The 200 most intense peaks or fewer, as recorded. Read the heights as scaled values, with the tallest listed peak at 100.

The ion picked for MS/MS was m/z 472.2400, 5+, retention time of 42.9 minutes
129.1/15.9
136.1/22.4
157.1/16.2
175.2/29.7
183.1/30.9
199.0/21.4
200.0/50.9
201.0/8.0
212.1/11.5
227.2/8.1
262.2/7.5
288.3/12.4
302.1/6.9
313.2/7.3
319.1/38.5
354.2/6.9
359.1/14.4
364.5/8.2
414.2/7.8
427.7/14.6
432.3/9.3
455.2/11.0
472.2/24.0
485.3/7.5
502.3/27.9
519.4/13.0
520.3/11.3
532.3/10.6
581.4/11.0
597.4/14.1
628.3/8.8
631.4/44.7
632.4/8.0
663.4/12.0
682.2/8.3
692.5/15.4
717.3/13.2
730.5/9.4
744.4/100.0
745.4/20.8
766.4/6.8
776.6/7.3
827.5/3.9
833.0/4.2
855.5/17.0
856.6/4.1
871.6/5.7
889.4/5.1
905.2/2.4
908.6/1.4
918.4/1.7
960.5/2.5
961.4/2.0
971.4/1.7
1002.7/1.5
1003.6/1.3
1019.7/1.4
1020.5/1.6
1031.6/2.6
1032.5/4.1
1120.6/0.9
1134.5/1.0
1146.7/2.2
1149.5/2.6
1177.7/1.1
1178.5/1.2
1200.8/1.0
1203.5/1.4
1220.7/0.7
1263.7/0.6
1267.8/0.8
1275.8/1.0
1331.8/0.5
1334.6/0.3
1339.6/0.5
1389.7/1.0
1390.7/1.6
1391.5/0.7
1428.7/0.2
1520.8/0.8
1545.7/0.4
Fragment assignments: 175.2 y1, 262.2 y2, 319.1 y3, 432.3 y4, 519.4 y5, 730.5 y8, 827.5 y9, 354.2 b3, 597.4 b6, 1149.5 b11, 871.6 b17²⁺, 581.4 b17³⁺, 157.1 y1-H2O, 302.1 y3-NH3, 502.3 y5-NH3, 199.0 b2-H2O, 692.5 b13²⁺ or b7-H2O
Call: TDHGADIVSRPPHFPGGPSLGSR
Estimated probability: 0.99
PTMs: none
Theoretical neutral mass: 2356.1672 Da
Precursor error: -1.5 ppm
Matched intensity: 29%
Backbone bonds with an ion: 11 of 22
From protein: Microtubule-associated protein (Map4, A0A0G2JG35)
Organism: Mus musculus
Neutral mass: 2356.164 Da
Order taken from the database: T1-H3, G4-D6, I7-P11, P12-F14

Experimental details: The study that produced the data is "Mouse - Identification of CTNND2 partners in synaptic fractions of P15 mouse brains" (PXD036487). Species sampled: Mus musculus. The protease used was trypsin. Fragmentation: HCD; instrument: Orbitrap Fusion. Fragment masses are of low resolution, good to about 0.5 m/z.